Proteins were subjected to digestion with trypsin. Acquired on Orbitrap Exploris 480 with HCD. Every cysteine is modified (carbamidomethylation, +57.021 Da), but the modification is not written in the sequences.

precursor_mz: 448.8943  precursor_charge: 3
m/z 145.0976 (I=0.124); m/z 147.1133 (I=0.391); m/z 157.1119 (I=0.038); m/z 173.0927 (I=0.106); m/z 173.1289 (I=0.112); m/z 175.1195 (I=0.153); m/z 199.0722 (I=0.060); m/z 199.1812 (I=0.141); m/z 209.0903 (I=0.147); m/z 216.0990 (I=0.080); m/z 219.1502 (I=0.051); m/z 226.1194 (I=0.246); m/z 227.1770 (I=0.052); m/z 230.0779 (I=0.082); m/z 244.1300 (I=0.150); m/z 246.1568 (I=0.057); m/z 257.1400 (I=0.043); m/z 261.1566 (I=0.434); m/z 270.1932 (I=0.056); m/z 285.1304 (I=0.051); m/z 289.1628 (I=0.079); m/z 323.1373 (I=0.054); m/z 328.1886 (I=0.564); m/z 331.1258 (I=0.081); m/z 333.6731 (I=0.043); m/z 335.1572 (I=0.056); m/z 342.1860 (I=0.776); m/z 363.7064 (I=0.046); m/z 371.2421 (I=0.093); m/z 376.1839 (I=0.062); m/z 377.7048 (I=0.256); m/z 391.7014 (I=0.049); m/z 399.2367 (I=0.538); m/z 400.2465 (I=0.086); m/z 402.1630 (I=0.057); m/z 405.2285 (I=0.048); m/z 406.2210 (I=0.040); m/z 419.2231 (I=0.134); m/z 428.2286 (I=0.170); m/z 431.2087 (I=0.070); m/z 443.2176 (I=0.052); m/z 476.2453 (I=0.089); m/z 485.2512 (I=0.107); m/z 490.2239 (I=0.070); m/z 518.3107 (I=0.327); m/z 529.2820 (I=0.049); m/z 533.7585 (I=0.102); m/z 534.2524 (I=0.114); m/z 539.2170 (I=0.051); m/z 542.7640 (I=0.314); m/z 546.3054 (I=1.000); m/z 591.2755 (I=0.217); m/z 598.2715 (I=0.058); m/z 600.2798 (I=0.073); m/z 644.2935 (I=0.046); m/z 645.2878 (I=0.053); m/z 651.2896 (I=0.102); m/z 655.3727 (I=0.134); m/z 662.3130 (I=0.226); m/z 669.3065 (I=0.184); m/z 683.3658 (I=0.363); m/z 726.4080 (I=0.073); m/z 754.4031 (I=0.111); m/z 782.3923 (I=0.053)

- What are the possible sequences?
  RLEFHATNDNK, probability 99%

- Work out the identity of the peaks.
  145.0976 = int. AT-CO; 147.1133 = y1; 173.0927 = int. AT; 216.0990 = int. TN; 230.0779 = int. ND; 244.1300 = y2-NH3; 261.1566 = y2; 270.1932 = b2; 331.1258 = int. TND; 333.6731 = b5-NH3^2; 342.1860 = b5^2; 371.2421 = a3; 376.1839 = y3; 377.7048 = b6^2; 399.2367 = b3; 402.1630 = int. ATND; 419.2231 = b7-H2O^2; 428.2286 = b7^2; 443.2176 = p-NH3^3; 476.2453 = b8-H2O^2; 485.2512 = b8^2; 490.2239 = y4; 518.3107 = a4; 529.2820 = b4-NH3; 533.7585 = b9-H2O^2; 534.2524 = b9-NH3^2; 542.7640 = b9^2; 546.3054 = b4; 591.2755 = y5; 645.2878 = y6-NH3; 655.3727 = a5; 662.3130 = y6; 683.3658 = b5; 726.4080 = a6; 754.4031 = b6

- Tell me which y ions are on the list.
  y1, y2, y3, y4, y5 and y6.

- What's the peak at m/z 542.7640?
  Ion: b9^2. m/z: 542.7640. Corresponds to the first 9 residues (RLEFHATND), charge 2+.

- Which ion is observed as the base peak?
  The signal at m/z 546.3054 is annotated b4: the first 4 residues (RLEF), charge 1+.

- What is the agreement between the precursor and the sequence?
  By calculation the m/z is 448.8933, which means an error of +2.1 ppm.